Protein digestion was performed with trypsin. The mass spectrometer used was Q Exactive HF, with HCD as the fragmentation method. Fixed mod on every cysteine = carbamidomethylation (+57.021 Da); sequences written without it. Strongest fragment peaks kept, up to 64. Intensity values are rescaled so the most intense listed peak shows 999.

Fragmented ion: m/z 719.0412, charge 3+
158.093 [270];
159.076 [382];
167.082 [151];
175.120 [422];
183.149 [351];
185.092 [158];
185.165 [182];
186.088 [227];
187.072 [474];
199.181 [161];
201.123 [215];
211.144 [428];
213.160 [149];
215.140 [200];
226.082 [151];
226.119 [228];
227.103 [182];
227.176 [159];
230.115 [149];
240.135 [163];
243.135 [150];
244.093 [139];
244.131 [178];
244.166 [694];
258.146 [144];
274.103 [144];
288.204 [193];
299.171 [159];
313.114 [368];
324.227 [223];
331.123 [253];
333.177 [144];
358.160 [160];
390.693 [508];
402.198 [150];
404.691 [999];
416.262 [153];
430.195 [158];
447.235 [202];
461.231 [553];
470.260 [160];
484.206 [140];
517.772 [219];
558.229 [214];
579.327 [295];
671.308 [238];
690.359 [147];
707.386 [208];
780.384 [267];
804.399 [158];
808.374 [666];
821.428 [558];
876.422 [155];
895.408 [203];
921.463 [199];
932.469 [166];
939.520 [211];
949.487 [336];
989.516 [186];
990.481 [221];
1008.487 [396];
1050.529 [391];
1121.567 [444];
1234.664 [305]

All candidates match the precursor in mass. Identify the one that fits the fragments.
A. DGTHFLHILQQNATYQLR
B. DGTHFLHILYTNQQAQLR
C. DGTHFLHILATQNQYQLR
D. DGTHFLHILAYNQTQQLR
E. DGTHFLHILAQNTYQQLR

Choice C (DGTHFLHILATQNQYQLR).

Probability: 0.99
Ions assigned: 158.09: y1-NH3, 159.08: GT internal, 175.12: y1, 199.18: IL-CO internal, 227.18: IL internal, 230.12: TQ internal, 274.10: b3, 288.20: y2, 404.69: b7(2+), 416.26: y3, 461.23: b8(2+), 517.77: b9(2+), 558.23: b5, 579.33: y4, 671.31: b6, 690.36: y5-NH3, 707.39: y5, 780.38: b14-NH3(2+), 804.40: y6-NH3, 808.37: b7, 821.43: y6, 921.46: b8, 932.47: y7-NH3, 949.49: y7, 1050.53: y8, 1121.57: y9, 1234.66: y10